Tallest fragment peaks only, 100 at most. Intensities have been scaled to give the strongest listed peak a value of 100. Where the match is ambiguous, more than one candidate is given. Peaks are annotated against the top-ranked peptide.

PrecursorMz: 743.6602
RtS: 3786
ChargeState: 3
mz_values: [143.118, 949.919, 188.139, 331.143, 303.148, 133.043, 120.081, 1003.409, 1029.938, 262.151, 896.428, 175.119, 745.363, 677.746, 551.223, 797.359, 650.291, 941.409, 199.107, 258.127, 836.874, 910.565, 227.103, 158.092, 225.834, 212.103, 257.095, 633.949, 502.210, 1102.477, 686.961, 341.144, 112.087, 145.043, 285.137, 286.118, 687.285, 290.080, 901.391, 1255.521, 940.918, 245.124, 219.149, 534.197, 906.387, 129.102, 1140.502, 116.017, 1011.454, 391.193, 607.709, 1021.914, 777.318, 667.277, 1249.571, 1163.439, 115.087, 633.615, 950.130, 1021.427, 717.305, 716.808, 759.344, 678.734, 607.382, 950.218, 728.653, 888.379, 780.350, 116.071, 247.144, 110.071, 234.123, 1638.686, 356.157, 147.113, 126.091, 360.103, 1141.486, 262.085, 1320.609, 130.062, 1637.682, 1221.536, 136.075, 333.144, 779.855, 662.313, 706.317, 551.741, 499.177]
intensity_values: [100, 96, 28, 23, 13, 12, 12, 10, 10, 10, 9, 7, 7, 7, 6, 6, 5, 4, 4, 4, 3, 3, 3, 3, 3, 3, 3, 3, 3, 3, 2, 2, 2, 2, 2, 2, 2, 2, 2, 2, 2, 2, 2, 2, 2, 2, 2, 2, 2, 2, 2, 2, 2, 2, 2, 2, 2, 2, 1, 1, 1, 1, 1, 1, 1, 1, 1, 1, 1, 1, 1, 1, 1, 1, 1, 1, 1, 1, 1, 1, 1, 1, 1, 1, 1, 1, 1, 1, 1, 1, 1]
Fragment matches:
175.119	y1 +R
262.151	y2 +S
391.193	y3 +E
551.223	y4 +C[Carbamidomethyl]
650.291	y5 +V
797.359	y6 +F
896.428	y7 +V
1011.454	y8 +D
1140.502	y9 +E
1255.521	y10 +D
706.317	y11++ +R
779.855	y12++ +F
836.874	y13++ +N
901.391	y14++ +E
949.919	y15++ +P
633.615	y15+++
1029.938	y16++ +C[Carbamidomethyl]
686.961	y16+++
331.143	b2 +[Carbamidomethyl]-LC[Carbamidomethyl]
667.277	b10++
716.808	b11++ +V
158.092	y1-NH3
245.124	y2-NH3
534.197	y4-NH3
940.918	y15-H2O++
941.409	y15-NH3++
1021.427	y16-NH3++
143.118	a1
303.148	a2
199.107	int(PE-CO)
219.149	int(VF-CO)
227.103	int(PE)
247.144	int(VF)
262.085	int(C[Carbamidomethyl]E-CO)
290.080	int(C[Carbamidomethyl]E)
341.144	int(PEN)
360.103	int(DED)
759.344	int(PENFRD)
112.087	R-NH3 immonium
120.081	F immonium
133.043	C(cam) immonium
633.949	y15+++ isotope
717.305	b11++ isotope
780.350	y12++ isotope
Top hit: [Carbamidomethyl]-LC[Carbamidomethyl]PENFRDEDVFVC[Carbamidomethyl]ESR
Probability correct: 90%
Lower-ranked matches: none
Formula: C93H141N27O33S2
Calculated mass: 2227.9627 Da
Bonds covered: 16 of 16
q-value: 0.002
Measured neutral mass: 2227.959 Da

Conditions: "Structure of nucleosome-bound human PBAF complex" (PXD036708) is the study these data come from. The analysed material came from Homo sapiens. The sample: strain: Expi293F; material: purified recombinant PBAF complex bound to acetylated nucleosome; treatment: DSS cross-linking with ADP-BeF3. Peptides were produced with trypsin as the protease. Setup: Q Exactive, HCD.